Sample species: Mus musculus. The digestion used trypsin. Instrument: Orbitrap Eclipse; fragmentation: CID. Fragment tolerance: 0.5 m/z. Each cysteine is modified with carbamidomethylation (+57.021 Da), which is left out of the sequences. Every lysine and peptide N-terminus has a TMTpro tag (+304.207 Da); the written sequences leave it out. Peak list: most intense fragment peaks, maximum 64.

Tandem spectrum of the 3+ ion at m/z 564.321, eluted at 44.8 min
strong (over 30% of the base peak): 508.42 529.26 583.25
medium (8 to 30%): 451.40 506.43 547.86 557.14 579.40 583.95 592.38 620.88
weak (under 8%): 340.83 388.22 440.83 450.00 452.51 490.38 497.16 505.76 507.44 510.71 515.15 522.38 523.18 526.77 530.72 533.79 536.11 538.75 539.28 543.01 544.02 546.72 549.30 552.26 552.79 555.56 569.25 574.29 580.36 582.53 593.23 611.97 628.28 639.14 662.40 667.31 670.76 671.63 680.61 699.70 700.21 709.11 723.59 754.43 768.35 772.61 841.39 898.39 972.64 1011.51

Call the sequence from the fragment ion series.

Since the precursor at m/z 564.321 has charge 3+, its neutral mass is 1689.941 Da.

y ions, from the C-terminus, starting at water plus a proton (19.018):
y1 451.40: +432.38 = K(+304.21)
y2 508.42: +57.02 = G
y3 579.40: +70.98 = A
End of the y ladder to MH+: 1111.55 = a gap, not read here

Starting from a proton (1.007), the b series reads from the N-terminus:
b 580.36: +579.35 = a gap that fits C(+57.02) + D, or F + Q, or M(+15.99) + Q, after taking off the terminal +304.21 (order open)
b 667.31: +86.95 = S
b 841.39: +174.08 = tentatively S + S
b 898.39: +57.00 = G
b 1011.51: +113.12 = L/I

Across the two ladders, b 1011.51 to the complement of y 579.40: 101.05 = T

What the steps support is [gap 579.35]S[gap 174.08]GLTAGK; they leave the rest open. L = Leu or Ile.

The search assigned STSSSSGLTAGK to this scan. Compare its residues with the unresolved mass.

Gap 579.35 -> [TMTpro]-STS (579.319)
Gap 174.08 -> SS (174.064)
Calculated mass 1689.939 Da; observed 1689.941 Da.

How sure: 99%
Peak identities: y1+ = 451.40 | y2+ = 508.42 | y3+ = 579.40 | y4++ = 340.83 | b3+ = 580.36 | b4+ = 667.31 | b6+ = 841.39 | b7+ = 898.39 | b7++ = 450.00 | b8+ = 1011.51 | b8++ = 506.43 | b9++ = 557.14 | b10++ = 592.38 | b11++ = 620.88 | b7-H2O++ = 440.83 | b10-H2O++ = 583.25 | b11-H2O++ = 611.97 | y1+ isotope = 452.51